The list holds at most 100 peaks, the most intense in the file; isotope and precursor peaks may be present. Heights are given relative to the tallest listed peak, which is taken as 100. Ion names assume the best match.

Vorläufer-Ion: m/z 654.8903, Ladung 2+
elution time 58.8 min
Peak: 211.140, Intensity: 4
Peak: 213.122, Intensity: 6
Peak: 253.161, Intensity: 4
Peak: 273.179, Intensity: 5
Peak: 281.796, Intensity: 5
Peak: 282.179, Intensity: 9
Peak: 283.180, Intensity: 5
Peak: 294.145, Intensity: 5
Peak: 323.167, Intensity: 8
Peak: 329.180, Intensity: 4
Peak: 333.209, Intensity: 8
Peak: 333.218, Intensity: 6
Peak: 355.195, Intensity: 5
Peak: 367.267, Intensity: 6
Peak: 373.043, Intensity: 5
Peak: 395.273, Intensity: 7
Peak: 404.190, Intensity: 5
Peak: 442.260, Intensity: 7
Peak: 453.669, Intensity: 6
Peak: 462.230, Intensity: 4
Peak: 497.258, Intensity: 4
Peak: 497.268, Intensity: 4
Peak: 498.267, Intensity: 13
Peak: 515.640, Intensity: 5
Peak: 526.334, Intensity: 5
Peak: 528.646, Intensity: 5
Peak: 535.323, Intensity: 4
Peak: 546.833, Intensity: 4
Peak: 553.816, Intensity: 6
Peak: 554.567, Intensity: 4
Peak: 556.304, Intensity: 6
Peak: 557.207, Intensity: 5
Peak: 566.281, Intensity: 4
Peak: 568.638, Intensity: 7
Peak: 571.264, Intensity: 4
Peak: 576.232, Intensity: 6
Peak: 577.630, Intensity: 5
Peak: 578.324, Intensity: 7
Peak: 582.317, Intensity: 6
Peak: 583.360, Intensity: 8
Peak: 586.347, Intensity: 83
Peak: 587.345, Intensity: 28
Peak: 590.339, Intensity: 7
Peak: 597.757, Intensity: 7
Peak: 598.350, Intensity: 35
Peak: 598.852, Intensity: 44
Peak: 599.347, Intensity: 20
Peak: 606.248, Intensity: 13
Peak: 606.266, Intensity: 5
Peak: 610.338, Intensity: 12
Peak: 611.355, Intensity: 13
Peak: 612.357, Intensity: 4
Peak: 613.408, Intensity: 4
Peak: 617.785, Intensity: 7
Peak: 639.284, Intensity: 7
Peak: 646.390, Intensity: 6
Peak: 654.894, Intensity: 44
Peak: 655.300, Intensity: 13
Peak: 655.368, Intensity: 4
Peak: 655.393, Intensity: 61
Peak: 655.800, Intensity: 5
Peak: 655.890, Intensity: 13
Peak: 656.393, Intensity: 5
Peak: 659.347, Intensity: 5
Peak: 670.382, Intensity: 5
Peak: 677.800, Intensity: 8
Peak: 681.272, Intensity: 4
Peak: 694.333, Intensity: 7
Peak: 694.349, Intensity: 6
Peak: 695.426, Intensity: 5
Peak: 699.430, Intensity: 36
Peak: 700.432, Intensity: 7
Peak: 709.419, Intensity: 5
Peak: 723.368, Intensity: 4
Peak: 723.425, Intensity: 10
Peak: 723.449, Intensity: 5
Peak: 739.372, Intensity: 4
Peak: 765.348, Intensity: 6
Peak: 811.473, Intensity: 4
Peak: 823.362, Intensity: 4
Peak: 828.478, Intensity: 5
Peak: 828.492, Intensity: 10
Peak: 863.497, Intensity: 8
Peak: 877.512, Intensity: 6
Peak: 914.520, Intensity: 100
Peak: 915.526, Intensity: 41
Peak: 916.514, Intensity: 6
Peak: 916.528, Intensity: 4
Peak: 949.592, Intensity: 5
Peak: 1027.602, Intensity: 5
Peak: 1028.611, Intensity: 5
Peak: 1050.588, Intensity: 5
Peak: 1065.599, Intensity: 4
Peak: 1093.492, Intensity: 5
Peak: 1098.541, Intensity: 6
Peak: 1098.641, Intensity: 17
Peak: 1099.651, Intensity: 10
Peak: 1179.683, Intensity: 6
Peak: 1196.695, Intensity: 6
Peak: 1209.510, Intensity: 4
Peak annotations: y9 at 914.520, y6 at 586.347, parent²⁺ isotope at 655.393, y12²⁺ isotope at 598.852, parent²⁺ at 654.894, y9 isotope at 915.526, y7 at 699.430, y12²⁺ at 598.350, y6 isotope at 587.345, y11 at 1098.641, parent²⁺ 2nd isotope at 655.890, y11 isotope at 1099.651, b7 at 723.425, b3 at 282.179, y3 at 333.209, y7 isotope at 700.432, internal ISQI at 442.260, b9 at 877.512, y10 at 1027.602, y10 isotope at 1028.611, parent²⁺ 3rd isotope at 656.393, internal PAISQ at 497.268, y9 2nd isotope at 916.528, b2 at 211.140, internal ISQ at 329.180
Interpretation: LPAISQIPGVSVK
Reliability: 0.99
Modifications: none
Error: -11.6 ppm
Cleavages seen: 8 of 12
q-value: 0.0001
Order not fixed by the main ion series: S5-Q6, P8-G9, S11-K13

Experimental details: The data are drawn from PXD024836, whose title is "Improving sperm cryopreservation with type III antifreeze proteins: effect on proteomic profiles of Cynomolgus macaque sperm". Sample conditions: organism: Macaca fascicularis; material: sperm. Digestion enzyme: trypsin. Data acquired on timsTOF Pro.